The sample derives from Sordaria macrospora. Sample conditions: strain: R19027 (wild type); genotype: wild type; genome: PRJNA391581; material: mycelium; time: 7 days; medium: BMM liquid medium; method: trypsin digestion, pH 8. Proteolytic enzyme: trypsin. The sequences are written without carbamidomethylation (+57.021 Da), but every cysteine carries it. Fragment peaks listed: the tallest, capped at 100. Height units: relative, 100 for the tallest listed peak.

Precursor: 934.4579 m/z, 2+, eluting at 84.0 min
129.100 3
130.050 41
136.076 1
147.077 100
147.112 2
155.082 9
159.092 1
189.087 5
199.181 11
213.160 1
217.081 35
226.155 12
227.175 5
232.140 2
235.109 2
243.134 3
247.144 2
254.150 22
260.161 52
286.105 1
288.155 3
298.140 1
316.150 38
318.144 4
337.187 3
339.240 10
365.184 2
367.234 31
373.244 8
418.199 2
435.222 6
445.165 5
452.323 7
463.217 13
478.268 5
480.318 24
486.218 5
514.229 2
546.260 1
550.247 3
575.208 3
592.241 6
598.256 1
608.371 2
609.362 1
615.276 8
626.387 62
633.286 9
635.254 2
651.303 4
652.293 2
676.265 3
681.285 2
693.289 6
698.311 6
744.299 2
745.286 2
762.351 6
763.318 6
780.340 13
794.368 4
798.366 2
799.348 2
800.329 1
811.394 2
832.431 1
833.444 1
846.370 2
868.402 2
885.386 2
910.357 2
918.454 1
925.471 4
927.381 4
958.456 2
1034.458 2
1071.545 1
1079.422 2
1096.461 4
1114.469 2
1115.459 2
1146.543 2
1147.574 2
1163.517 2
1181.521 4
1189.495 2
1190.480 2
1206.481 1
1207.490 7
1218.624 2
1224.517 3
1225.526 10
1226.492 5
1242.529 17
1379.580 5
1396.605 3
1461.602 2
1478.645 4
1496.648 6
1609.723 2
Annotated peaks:
130.050	y1-NH3+
147.077	y1+
155.082	int. PG
189.087	a2+
199.181	int. LI-CO
213.160	int. VL
217.081	b2+
227.175	int. LI
235.109	int. FS
243.134	y2-NH3+
247.144	int. VF
254.150	int. PGV
260.161	y2+
288.155	a3+
298.140	b3-H2O+
316.150	b3+
367.234	int. PGVL
373.244	y3+
435.222	a4+
445.165	int. SDNQ
463.217	b4+
480.318	int. PGVLI
550.247	b5+
609.362	y6-NH3+
626.387	y6+
633.286	b6-H2O+
651.303	b6+
798.366	b7+
1096.461	b10-H2O+
1114.469	b10+
1224.517	b11-H2O+
1242.529	b11+
1379.580	b13-NH3+
1396.605	b13+
1478.645	b14-NH3+
Proposed peptides:
* SEVFSTFSDNQPGVLIQ: 0.99
Modified residues: none; Mass error: +0.7 ppm; Precursor neutral mass: 1866.901 Da; Termini: one end was not made by the enzyme; Order taken from the database: S1-E2, S8-N10, P12-G13